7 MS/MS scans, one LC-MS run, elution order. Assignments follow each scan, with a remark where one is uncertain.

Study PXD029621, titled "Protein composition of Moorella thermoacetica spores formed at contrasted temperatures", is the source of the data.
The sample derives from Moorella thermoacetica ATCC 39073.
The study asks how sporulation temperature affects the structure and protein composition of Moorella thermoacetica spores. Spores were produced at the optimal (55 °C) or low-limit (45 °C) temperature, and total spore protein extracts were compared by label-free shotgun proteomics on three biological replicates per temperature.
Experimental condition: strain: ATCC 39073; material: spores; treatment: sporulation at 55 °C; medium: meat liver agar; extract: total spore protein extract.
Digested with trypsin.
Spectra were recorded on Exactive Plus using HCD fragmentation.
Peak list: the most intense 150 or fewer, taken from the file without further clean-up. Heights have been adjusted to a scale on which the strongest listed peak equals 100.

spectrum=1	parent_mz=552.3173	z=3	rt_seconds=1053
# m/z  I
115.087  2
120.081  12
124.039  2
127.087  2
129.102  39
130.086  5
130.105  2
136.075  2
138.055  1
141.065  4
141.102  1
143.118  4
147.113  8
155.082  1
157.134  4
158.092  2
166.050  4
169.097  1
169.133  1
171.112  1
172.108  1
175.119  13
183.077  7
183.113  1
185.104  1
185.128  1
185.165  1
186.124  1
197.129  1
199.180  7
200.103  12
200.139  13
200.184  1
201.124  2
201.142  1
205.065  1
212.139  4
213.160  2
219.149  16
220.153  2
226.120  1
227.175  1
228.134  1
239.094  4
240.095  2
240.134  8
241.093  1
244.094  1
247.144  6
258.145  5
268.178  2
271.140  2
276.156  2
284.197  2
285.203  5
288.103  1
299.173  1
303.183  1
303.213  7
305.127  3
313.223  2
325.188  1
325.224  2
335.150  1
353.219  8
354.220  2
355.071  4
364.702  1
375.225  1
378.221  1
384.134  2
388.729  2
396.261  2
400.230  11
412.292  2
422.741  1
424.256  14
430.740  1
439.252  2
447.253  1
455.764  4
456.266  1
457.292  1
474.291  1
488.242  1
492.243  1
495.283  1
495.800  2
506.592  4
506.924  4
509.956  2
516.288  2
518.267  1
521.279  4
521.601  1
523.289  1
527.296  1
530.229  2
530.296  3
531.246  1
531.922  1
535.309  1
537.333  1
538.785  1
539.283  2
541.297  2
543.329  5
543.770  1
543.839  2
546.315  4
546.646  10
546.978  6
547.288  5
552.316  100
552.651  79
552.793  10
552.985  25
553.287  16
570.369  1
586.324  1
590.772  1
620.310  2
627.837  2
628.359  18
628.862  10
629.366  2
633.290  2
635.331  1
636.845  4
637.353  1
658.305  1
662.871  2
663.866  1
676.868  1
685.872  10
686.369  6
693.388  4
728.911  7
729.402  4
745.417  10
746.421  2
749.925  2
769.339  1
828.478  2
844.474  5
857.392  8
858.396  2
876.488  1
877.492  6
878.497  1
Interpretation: KRN(deam)SVPARPATISTR [0.40]
Explained peaks: {"158.092": "y1-NH3", "175.119": "y1", "268.178": "b2-NH3", "285.203": "b2", "364.702": "y7-NH3++", "400.230": "b3", "447.253": "b8-NH3++", "455.764": "b8++", "456.266": "b8++ iso1", "495.283": "b9-H2O++", "535.309": "y10++", "546.315": "p-H2O+++", "552.316": "p+++", "552.651": "p+++ iso1", "552.985": "p+++ iso2", "586.324": "b5", "628.359": "y12++", "628.862": "y12++ iso1", "629.366": "y12++ iso2", "676.868": "y13-H2O++", "685.872": "y13++", "686.369": "y13++ iso1", "745.417": "y7", "746.421": "y7 iso1"}

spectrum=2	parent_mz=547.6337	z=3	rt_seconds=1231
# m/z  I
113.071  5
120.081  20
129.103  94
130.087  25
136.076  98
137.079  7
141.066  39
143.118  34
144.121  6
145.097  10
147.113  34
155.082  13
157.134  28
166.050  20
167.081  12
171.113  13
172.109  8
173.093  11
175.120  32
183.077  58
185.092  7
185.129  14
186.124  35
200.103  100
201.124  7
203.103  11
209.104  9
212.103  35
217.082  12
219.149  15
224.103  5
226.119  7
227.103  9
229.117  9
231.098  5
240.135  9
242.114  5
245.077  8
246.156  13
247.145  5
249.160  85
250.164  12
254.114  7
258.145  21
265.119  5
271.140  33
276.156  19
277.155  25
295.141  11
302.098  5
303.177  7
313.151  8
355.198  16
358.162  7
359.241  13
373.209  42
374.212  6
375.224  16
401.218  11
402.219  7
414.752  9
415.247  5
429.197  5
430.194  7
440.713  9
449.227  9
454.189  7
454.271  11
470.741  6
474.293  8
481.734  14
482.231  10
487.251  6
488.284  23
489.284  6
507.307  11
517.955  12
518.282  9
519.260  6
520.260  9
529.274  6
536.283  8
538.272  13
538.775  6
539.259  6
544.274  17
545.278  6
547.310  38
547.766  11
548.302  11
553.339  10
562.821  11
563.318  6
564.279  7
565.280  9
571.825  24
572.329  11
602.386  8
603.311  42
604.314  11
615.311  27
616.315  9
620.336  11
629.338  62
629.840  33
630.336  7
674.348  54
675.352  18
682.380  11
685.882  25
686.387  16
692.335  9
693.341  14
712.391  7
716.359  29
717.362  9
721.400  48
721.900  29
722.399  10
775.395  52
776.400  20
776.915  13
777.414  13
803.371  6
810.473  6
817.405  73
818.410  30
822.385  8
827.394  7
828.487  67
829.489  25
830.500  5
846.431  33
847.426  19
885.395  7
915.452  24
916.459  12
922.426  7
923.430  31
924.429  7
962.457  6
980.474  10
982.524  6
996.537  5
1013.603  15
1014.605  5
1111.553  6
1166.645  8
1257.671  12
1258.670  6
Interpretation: AQALN(deam)EGKPEKVVEK [0.99]
Mods: deamidation on N5; Bonds covered: 11 of 14; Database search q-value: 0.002
Explained peaks: {"129.103": "y1-H2O", "130.087": "y1-NH3", "147.113": "y1", "172.109": "a2", "183.077": "b2-NH3", "200.103": "b2", "254.114": "b3-NH3", "258.145": "y2-H2O", "271.140": "b3", "276.156": "y2", "302.098": "int. N(deam)EG", "355.198": "int. KPE", "358.162": "int. LN(deam)E", "375.224": "y3", "414.752": "y7++", "429.197": "int. ALN(deam)E", "430.194": "int. N(deam)EGK", "474.293": "y4", "507.307": "y9++", "520.260": "b10++", "553.339": "int. PEKVV", "562.821": "y10-H2O++", "563.318": "y10-H2O++ iso1", "571.825": "y10++", "572.329": "y10++ iso1", "602.386": "y5", "620.336": "y11-H2O++", "629.338": "y11++", "629.840": "y11++ iso1", "630.336": "y11++ iso2", "682.380": "int. PEKVVE", "685.882": "y12++", "686.387": "y12++ iso1", "712.391": "y13-H2O++", "721.400": "y13++", "721.900": "y13++ iso1", "722.399": "y13++ iso2", "776.915": "y14-NH3++", "777.414": "y14-NH3++ iso1", "810.473": "y7-H2O", "828.487": "y7", "829.489": "y7 iso1", "1013.603": "y9", "1014.605": "y9 iso1", "1257.671": "y11", "1258.670": "y11 iso1"}

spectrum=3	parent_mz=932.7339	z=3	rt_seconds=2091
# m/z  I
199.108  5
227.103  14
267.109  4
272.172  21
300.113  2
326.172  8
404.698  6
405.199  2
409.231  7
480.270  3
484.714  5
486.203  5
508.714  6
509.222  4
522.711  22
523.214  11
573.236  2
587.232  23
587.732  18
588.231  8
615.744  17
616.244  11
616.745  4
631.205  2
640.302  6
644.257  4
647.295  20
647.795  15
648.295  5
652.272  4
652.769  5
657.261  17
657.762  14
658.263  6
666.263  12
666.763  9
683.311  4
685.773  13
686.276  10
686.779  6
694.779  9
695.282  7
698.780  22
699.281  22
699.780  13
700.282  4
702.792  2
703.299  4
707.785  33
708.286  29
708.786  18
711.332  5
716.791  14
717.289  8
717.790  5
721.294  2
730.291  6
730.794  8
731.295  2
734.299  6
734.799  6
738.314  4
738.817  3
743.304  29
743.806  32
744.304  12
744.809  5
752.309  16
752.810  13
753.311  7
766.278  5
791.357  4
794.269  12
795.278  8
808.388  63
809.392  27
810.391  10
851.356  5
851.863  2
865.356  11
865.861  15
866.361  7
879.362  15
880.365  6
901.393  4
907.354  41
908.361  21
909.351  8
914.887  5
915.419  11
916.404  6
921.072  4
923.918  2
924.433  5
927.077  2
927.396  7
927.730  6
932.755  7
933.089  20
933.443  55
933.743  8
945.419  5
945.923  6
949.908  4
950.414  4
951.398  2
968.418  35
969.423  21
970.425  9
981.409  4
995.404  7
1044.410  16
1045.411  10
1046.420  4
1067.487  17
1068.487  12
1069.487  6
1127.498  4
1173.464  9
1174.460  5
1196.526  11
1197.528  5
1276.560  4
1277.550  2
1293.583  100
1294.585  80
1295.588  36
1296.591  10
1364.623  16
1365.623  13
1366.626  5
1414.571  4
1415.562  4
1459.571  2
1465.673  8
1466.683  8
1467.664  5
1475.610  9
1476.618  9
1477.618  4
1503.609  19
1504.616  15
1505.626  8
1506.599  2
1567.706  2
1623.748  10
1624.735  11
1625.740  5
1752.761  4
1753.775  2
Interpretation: C(pyrocam)RNC(cam)GYIHEGTTAPEVC(cam)PAC(cam)AHPR [0.75]
Explained peaks: {"199.108": "int. PE-CO", "227.103": "int. PE", "267.109": "int. HE", "272.172": "y2", "300.113": "b2", "326.172": "int. PEV", "404.698": "y7++", "405.199": "y7++ iso1", "409.231": "y3", "480.270": "y4", "484.714": "y8++", "486.203": "int. PEVC(cam)", "522.711": "b8++", "523.214": "b8++ iso1", "587.232": "b9++", "587.732": "b9++ iso1", "588.231": "b9++ iso2", "615.744": "b10++", "616.244": "b10++ iso1", "616.745": "b10++ iso2", "631.205": "b5", "640.302": "y5", "647.295": "y11++", "647.795": "y11++ iso1", "648.295": "y11++ iso2", "657.261": "b11-H2O++", "657.762": "b11-H2O++ iso1", "658.263": "b11-H2O++ iso2", "666.263": "b11++", "666.763": "b11++ iso1", "707.785": "b12-H2O++", "708.286": "b12-H2O++ iso1", "708.786": "b12-H2O++ iso2", "711.332": "y6", "716.791": "b12++", "717.289": "b12++ iso1", "717.790": "b12++ iso2", "743.304": "b13-H2O++", "743.806": "b13-NH3++", "744.304": "b13-NH3++ iso1", "744.809": "b13-NH3++ iso2", "752.309": "b13++", "752.810": "b13++ iso1", "753.311": "b13++ iso2", "766.278": "a6", "791.357": "y7-NH3", "794.269": "b6", "795.278": "b6 iso1", "808.388": "y7", "809.392": "y7 iso1", "810.391": "y7 iso2", "865.356": "b15++", "865.861": "b15++ iso1", "866.361": "b15++ iso2", "879.362": "a7", "880.365": "a7 iso1", "907.354": "b7", "908.361": "b7 iso1", "914.887": "b16++", "945.419": "y17++", "945.923": "y17++ iso1", "951.398": "y8-NH3", "968.418": "y8", "969.423": "y8 iso1", "970.425": "y8 iso2", "1044.410": "b8", "1045.411": "b8 iso1", "1046.420": "b8 iso2", "1067.487": "y9", "1068.487": "y9 iso1", "1069.487": "y9 iso2", "1173.464": "b9", "1174.460": "b9 iso1", "1196.526": "y10", "1197.528": "y10 iso1", "1276.560": "y11-NH3", "1293.583": "y11", "1294.585": "y11 iso1", "1295.588": "y11 iso2", "1296.591": "y11 iso3", "1364.623": "y12", "1365.623": "y12 iso1", "1366.626": "y12 iso2", "1414.571": "b12-H2O", "1415.562": "b12-H2O iso1", "1465.673": "y13", "1466.683": "y13 iso1", "1475.610": "a13", "1476.618": "a13 iso1", "1477.618": "a13 iso2", "1503.609": "b13", "1504.616": "b13 iso1", "1505.626": "b13 iso2", "1623.748": "y15", "1752.761": "y16", "1753.775": "y16 iso1"}

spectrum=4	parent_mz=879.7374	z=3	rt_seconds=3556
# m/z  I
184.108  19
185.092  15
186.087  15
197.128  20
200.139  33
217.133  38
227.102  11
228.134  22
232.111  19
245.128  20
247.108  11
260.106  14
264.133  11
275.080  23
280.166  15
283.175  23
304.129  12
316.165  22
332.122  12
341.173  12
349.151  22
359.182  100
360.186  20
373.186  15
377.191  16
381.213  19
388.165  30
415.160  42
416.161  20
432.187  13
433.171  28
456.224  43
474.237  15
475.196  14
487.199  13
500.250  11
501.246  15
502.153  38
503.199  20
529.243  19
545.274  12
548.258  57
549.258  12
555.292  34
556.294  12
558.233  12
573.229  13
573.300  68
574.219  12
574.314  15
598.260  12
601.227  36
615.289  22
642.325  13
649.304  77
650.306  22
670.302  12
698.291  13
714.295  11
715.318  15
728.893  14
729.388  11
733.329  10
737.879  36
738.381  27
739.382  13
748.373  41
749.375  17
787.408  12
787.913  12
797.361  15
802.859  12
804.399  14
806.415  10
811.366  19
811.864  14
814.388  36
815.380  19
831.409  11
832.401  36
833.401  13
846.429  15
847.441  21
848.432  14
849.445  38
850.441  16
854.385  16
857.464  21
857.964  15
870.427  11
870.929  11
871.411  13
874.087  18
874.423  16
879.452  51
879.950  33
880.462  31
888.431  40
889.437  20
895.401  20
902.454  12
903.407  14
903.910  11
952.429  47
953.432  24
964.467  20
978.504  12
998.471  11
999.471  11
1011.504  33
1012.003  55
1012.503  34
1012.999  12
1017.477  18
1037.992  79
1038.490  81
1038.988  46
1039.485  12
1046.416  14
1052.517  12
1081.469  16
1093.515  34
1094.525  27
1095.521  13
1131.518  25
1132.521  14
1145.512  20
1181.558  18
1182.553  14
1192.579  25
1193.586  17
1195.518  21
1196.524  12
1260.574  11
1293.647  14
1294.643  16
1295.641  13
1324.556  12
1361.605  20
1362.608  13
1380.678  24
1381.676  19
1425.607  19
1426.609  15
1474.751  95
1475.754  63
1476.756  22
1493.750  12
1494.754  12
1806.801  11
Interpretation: QMPFAGTVPSPVTENEGM(ox)VTGNW(ox)R [0.75]
Explained peaks: {"232.111": "a2", "260.106": "b2", "316.165": "int. PFA", "359.182": "y2-H2O", "360.186": "y2-H2O iso1", "373.186": "int. PFAG", "377.191": "y2", "381.213": "int. VPSP", "433.171": "int. EGM(ox)V", "474.237": "int. PFAGT", "475.196": "int. TGNW(ox)", "487.199": "b4-NH3", "548.258": "y4", "549.258": "y4 iso1", "558.233": "b5-NH3", "573.300": "int. PFAGTV", "598.260": "y10++", "649.304": "y5", "650.306": "y5 iso1", "670.302": "int. PVTENE", "715.318": "b7-H2O", "733.329": "b7", "748.373": "y6", "749.375": "y6 iso1", "802.859": "y14-NH3++", "811.366": "y14++", "811.864": "y14++ iso1", "814.388": "b8-H2O", "815.380": "b8-NH3", "831.409": "y7-CH4SO", "832.401": "b8", "833.401": "b8 iso1", "871.411": "y16-CH4SO++", "888.431": "y8-CH4SO", "889.437": "y8-CH4SO iso1", "895.401": "y7", "903.407": "y16++", "903.910": "y16++ iso1", "952.429": "y8", "953.432": "y8 iso1", "998.471": "b10-H2O", "999.471": "b10-H2O iso1", "1017.477": "y9-CH4SO", "1081.469": "y9", "1131.518": "y10-CH4SO", "1132.521": "y10-CH4SO iso1", "1195.518": "y10", "1196.524": "y10 iso1", "1324.556": "y11", "1361.605": "y12-CH4SO", "1362.608": "y12-CH4SO iso1", "1425.607": "y12", "1426.609": "y12 iso1"}

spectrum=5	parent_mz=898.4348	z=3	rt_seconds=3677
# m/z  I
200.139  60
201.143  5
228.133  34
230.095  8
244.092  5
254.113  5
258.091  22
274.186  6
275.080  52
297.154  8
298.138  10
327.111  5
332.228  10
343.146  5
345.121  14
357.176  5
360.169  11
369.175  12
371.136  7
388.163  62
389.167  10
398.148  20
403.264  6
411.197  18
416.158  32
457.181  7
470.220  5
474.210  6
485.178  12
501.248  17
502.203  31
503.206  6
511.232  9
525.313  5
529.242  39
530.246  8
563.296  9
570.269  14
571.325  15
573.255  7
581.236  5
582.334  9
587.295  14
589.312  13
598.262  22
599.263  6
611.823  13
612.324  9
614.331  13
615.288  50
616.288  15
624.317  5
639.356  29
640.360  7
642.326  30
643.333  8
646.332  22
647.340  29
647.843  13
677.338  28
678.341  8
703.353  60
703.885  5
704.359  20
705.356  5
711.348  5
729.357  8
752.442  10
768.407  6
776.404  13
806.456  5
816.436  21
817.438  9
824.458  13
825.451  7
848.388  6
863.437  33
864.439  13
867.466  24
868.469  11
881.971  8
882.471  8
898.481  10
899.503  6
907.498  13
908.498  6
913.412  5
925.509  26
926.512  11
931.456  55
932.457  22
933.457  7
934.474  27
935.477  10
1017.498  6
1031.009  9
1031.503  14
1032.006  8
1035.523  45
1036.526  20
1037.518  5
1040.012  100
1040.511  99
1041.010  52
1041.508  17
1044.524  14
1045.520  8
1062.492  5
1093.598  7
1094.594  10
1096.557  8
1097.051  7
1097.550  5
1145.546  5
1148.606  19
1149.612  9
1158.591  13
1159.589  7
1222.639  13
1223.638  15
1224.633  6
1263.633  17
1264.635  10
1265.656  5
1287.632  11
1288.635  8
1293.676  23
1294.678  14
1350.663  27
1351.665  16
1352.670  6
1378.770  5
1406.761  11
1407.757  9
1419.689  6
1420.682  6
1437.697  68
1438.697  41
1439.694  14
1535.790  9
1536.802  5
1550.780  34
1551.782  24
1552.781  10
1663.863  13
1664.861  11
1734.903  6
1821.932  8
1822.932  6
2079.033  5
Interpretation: NLC(cam)NIPC(cam)SALLSSDITASVNC(cam)AK(cam)K [0.35]
Explained peaks: {"200.139": "a2", "201.143": "a2 iso1", "228.133": "b2", "230.095": "int. PC(cam)-CO", "258.091": "int. PC(cam)", "275.080": "int. C(cam)N", "327.111": "int. PC(cam)S-H2O", "332.228": "y2", "345.121": "int. PC(cam)S", "360.169": "a3", "371.136": "b3-NH3", "388.163": "b3", "389.167": "b3 iso1", "403.264": "y3", "416.158": "int. PC(cam)SA", "474.210": "a4", "485.178": "b4-NH3", "501.248": "int. LC(cam)NI", "502.203": "b4", "503.206": "b4 iso1", "529.242": "int. PC(cam)SAL", "530.246": "int. PC(cam)SAL iso1", "563.296": "y4", "587.295": "a5", "598.262": "b5-NH3", "599.263": "b5-NH3 iso1", "615.288": "b5", "616.288": "b5 iso1", "642.326": "int. PC(cam)SALL", "643.333": "int. PC(cam)SALL iso1", "677.338": "y5", "678.341": "y5 iso1", "776.404": "y6", "863.437": "y7", "864.439": "y7 iso1", "934.474": "y8", "935.477": "y8 iso1", "1031.009": "y19-H2O++", "1031.503": "y19-NH3++", "1032.006": "y19-NH3++ iso1", "1035.523": "y9", "1036.526": "y9 iso1", "1040.012": "y19++", "1040.511": "y19++ iso1", "1041.010": "y19++ iso2", "1041.508": "y19++ iso3", "1096.557": "y20++", "1097.051": "y20++ iso1", "1097.550": "y20++ iso2", "1148.606": "y10", "1149.612": "y10 iso1", "1263.633": "y11", "1264.635": "y11 iso1", "1350.663": "y12", "1351.665": "y12 iso1", "1352.670": "y12 iso2", "1419.689": "y13-H2O", "1420.682": "y13-H2O iso1", "1437.697": "y13", "1438.697": "y13 iso1", "1439.694": "y13 iso2", "1550.780": "y14", "1551.782": "y14 iso1", "1552.781": "y14 iso2", "1663.863": "y15", "1664.861": "y15 iso1", "1734.903": "y16", "1821.932": "y17", "1822.932": "y17 iso1"}

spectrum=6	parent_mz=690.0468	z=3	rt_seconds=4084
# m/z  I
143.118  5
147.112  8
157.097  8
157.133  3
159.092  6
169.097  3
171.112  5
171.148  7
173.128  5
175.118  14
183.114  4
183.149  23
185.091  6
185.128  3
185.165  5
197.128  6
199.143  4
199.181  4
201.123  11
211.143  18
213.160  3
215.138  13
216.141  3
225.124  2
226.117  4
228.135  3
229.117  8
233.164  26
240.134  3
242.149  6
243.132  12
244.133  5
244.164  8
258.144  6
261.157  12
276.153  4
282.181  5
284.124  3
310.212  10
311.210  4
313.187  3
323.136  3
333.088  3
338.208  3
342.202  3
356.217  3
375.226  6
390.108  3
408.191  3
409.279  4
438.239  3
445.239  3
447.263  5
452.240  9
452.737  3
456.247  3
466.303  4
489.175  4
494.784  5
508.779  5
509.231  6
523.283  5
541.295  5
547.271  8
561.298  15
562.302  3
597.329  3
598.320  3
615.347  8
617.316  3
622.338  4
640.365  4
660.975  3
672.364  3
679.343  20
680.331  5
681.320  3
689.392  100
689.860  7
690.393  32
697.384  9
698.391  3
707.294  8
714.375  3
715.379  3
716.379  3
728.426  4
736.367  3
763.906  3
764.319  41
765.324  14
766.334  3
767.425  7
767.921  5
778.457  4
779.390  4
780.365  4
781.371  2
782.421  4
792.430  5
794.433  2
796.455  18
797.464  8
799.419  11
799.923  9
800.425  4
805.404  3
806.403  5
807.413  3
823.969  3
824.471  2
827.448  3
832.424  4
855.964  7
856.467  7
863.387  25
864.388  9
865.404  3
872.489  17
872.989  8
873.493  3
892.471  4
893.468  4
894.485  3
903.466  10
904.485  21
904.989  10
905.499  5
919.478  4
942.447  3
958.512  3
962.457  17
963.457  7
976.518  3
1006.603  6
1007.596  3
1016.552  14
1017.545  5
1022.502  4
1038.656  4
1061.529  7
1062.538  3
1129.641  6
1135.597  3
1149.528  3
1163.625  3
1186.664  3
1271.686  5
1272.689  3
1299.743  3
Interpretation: EVLQAVGVPLVVVGC(cam)GDVEK with an M+1 precursor [0.99]
Mods: carbamidomethylation on C15; Bonds covered: 16 of 19; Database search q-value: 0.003
Explained peaks: {"147.112": "y1", "201.123": "a2", "228.135": "int. AVG", "229.117": "b2", "258.144": "y2-H2O", "276.153": "y2", "310.212": "int. VPL", "313.187": "int. LQA", "333.088": "int. C(cam)GD", "342.202": "b3", "375.226": "y3", "390.108": "int. GC(cam)GD", "409.279": "int. VPLV", "452.240": "b4-H2O", "523.283": "b5-H2O", "541.295": "b5", "547.271": "y5", "640.365": "b6", "697.384": "b7", "698.391": "b7 iso1", "707.294": "y6", "714.375": "y14++", "763.906": "y15++", "764.319": "y7", "765.324": "y7 iso1", "766.334": "y7 iso2", "796.455": "b8", "797.464": "b8 iso1", "799.419": "y16++", "799.923": "y16++ iso1", "800.425": "y16++ iso2", "863.387": "y8", "864.388": "y8 iso1", "962.457": "y9", "963.457": "y9 iso1", "1006.603": "b10", "1061.529": "y10", "1062.538": "y10 iso1"}

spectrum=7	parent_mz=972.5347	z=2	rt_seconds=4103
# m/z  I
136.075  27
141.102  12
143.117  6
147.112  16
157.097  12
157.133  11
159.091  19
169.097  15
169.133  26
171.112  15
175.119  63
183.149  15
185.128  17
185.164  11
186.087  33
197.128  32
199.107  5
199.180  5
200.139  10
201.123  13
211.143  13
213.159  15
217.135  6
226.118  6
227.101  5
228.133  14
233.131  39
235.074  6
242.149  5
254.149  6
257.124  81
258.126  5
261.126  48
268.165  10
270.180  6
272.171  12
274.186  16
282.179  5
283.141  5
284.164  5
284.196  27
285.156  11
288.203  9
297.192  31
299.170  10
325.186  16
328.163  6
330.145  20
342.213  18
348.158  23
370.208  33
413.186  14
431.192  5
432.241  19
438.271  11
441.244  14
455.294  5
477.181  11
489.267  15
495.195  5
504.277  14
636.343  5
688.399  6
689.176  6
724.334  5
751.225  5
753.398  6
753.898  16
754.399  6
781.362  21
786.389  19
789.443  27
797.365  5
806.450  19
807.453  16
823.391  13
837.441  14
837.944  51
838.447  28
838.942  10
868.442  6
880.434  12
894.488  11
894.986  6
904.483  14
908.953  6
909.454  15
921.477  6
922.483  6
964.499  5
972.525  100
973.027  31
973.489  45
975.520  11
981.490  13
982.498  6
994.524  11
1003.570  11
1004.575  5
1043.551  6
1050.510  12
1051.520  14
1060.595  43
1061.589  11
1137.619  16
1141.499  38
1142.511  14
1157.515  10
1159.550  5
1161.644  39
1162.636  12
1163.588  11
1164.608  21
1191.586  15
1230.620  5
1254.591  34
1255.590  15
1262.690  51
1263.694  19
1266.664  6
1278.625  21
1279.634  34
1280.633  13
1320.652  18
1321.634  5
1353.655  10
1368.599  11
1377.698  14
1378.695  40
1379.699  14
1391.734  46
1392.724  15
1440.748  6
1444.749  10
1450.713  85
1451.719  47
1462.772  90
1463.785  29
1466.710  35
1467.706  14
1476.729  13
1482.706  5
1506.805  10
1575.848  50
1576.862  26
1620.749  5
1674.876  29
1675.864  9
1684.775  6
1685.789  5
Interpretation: GVLPAKVDLEDAVFNISR with an M+1 precursor [0.90]
Mods: none; Bonds covered: 11 of 17; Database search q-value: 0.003
Explained peaks: {"157.097": "b2", "175.119": "y1", "270.180": "b3", "438.271": "b5", "636.343": "y5", "753.398": "y13++", "753.898": "y13++ iso1", "754.399": "y13++ iso2", "806.450": "y7", "807.453": "y7 iso1", "837.441": "y15++", "837.944": "y15++ iso1", "838.447": "y15++ iso2", "838.942": "y15++ iso3", "921.477": "y8", "922.483": "y8 iso1", "1050.510": "y9", "1051.520": "y9 iso1", "1137.619": "b11", "1163.588": "y10", "1278.625": "y11", "1279.634": "y11 iso1", "1280.633": "y11 iso2", "1377.698": "y12", "1378.695": "y12 iso1", "1379.699": "y12 iso2"}